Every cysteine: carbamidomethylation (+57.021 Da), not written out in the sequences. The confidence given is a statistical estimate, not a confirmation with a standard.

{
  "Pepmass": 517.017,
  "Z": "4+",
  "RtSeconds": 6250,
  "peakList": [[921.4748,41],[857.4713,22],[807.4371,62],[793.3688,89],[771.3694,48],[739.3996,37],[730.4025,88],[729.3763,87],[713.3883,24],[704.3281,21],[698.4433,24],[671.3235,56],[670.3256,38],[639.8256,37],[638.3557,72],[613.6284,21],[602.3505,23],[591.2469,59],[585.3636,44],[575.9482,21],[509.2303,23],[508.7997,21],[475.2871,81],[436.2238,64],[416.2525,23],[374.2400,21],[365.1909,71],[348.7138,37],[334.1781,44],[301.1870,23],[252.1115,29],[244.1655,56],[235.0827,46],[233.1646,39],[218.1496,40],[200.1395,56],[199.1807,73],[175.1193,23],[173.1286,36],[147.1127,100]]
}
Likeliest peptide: ILNHFVSDAFKDELAM[+15.9949]AK
Confidence: high
Calculated monoisotopic mass: 2064.0350 Da
Matched intensity: 43%
Residues whose order the peaks leave open: N3-V6, S7-F10, D12-L14
Fragment annotation:
147.1127	y1
199.1807	a2
200.1395	y2-H2O
218.1496	y2
301.1870	y3-CH4SO
334.1781	int(FVS)
365.1909	y3
436.2238	y4
613.6284	y16(3+)
671.3235	y12(2+)
729.3763	y7-CH4SO
793.3688	y7
857.4713	y8-CH4SO
921.4748	y8

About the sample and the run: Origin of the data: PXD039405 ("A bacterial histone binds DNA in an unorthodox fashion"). The peptides result from digestion with trypsin. Fragmented using HCD.